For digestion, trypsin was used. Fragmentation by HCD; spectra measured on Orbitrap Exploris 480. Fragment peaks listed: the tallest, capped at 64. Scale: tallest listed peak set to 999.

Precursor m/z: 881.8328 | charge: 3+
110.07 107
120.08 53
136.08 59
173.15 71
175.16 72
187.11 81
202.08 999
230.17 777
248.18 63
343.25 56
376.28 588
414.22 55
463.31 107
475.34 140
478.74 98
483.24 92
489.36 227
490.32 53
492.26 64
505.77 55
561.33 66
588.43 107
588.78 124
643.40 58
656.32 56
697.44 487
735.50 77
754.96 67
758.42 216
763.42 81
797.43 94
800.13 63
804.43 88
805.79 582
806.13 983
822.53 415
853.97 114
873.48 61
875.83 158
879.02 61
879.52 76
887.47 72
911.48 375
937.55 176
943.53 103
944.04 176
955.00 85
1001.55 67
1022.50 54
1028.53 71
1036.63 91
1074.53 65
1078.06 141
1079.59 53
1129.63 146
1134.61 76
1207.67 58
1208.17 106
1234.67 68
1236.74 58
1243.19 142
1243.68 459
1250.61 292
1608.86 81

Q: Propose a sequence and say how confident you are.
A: LDGK[TMT6plex]DETFDK[TMT6plex]VDSFVIK[TMT6plex], secure, 99%

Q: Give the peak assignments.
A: 120.08 is immonium F; 230.17 is whole tag; 376.28 is y1; 489.36 is y2; 588.43 is y3; 643.40 is b4; 697.44 is y8 2+; 735.50 is y4; 754.96 is y9 2+; 758.42 is b5; 804.43 is b10 2+; 805.79 is y15 3+; 806.13 is y15 3+ 13C; 822.53 is y5; 853.97 is b11 2+; 875.83 is precursor-H2O 3+; 879.02 is y11 2+; 879.52 is y11 2+ 13C; 887.47 is b6; 911.48 is b12 2+; 937.55 is y6; 943.53 is y12 2+; 944.04 is y12 2+ 13C; 955.00 is b13 2+; 1028.53 is b14 2+; 1036.63 is y7; 1078.06 is b15 2+; 1134.61 is b16 2+; 1250.61 is b9